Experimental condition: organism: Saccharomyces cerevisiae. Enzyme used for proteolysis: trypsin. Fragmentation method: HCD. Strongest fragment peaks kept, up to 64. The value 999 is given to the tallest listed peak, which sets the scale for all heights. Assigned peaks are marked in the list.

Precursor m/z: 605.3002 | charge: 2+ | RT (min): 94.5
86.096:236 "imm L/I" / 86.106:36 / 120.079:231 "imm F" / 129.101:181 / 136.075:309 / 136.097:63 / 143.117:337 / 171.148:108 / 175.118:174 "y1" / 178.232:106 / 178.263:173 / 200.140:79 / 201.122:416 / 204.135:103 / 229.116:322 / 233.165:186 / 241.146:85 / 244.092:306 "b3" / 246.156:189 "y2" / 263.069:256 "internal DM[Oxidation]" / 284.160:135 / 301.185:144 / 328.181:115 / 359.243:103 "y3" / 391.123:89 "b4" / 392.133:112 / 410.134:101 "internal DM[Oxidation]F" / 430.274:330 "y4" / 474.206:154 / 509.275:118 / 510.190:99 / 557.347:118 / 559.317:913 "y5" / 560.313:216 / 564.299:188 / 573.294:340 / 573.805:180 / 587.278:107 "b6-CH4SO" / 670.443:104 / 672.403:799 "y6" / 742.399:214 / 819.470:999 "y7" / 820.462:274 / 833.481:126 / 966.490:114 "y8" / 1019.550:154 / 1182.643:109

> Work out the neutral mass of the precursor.
1208.586 Da; that is (m/z − 1.00728) times 2.

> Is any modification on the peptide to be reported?
Yes, modified as follows: oxidation on M4.

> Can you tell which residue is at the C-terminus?
R, that is, arginine.

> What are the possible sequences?
GADM[Oxidation]FIEALAR
How sure: 0.99

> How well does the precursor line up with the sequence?
That is an error of -0.1 ppm, since the calculated m/z is 605.3003.

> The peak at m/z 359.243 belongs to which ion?
The annotation at m/z 359.243 is y3, which stands for the last 3 residues (LAR), charge 1+.

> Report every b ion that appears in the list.
b3 and b4.